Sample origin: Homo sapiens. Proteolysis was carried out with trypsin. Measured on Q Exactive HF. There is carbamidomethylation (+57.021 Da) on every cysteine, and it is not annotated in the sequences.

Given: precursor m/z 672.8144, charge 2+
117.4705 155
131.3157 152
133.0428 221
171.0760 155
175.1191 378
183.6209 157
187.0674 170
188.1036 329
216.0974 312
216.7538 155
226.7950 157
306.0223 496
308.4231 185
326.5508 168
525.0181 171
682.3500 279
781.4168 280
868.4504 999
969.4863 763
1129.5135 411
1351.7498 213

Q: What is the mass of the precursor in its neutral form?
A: 1343.614 Da [(m/z − 1.00728) × 2].

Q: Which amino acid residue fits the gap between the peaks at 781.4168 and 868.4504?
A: Peak-to-peak difference 87.0336; matches serine (S), residue mass 87.0320.

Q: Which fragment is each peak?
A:
immonium C(cam)	133.0428
y(1)	175.1191
a(2)	188.1036
b(2)	216.0974
y(5)	682.3500
y(6)	781.4168
y(7)	868.4504
y(8)	969.4863

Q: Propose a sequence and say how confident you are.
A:
* NTCTSVYTKDR (99%)